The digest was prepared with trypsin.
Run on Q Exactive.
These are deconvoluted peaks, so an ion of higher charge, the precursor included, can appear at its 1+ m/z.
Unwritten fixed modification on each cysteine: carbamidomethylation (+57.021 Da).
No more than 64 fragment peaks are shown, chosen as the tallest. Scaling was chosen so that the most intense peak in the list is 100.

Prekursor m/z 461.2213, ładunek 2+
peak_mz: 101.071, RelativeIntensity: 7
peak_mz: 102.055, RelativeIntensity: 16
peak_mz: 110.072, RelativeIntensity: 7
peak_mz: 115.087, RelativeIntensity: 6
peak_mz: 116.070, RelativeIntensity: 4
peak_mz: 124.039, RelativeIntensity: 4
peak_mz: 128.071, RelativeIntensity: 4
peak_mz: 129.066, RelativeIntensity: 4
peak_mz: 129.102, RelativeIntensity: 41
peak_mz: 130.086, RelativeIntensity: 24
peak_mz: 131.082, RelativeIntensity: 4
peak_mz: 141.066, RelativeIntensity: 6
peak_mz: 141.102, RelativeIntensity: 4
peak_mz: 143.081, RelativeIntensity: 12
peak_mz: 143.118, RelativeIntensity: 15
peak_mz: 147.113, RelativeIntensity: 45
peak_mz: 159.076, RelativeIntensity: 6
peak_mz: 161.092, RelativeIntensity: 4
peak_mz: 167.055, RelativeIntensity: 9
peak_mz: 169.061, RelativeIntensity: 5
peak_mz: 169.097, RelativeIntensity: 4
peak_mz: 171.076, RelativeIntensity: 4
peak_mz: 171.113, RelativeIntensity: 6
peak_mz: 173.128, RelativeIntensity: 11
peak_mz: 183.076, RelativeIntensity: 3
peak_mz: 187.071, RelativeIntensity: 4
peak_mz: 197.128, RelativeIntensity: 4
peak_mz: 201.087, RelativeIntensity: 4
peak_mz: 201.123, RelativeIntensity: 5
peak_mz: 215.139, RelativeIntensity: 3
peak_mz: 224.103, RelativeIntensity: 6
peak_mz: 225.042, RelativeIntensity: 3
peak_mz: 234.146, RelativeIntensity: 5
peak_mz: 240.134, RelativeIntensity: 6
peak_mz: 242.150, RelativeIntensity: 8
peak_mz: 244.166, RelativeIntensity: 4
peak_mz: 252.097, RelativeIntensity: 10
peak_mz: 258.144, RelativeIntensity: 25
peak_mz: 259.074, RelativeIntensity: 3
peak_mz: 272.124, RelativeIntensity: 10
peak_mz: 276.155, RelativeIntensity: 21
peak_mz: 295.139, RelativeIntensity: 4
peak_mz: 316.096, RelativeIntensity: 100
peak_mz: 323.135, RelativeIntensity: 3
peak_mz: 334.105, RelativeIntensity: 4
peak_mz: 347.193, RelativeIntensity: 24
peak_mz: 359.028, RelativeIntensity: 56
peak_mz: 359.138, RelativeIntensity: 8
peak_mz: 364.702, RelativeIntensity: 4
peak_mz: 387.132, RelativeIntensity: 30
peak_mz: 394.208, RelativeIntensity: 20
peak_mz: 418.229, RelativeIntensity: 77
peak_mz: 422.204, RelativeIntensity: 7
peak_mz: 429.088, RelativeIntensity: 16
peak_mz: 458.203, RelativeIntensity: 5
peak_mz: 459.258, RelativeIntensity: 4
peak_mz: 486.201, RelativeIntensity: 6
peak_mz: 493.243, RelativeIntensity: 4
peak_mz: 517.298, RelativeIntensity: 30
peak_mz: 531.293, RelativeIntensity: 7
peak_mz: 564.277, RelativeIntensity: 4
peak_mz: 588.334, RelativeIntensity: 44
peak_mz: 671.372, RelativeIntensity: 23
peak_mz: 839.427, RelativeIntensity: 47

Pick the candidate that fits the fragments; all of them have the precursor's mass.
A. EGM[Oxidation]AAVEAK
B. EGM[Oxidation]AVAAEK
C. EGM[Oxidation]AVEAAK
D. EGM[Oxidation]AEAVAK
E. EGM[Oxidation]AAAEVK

Chosen: B (EGM[Oxidation]AVAAEK).

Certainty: 99%
Assigned peaks:
  102.055 a1+
  115.087 int. AA-CO
  129.102 y1-H2O+
  130.086 y1-NH3+
  143.081 int. AA
  143.118 int. AV-CO
  147.113 y1+
  159.076 a2+
  169.061 b2-H2O+
  171.113 int. AV
  183.076 int. AE-H2O
  187.071 b2+
  201.087 int. AE
  242.150 int. AVA
  258.144 y2-H2O+
  272.124 int. AAE
  276.155 y2+
  316.096 b3-H2O+
  334.105 b3+
  347.193 y3+
  387.132 b4-H2O+
  418.229 y4+
  486.201 b5-H2O+
  517.298 y5+
  588.334 y6+
  671.372 y7-CH4SO+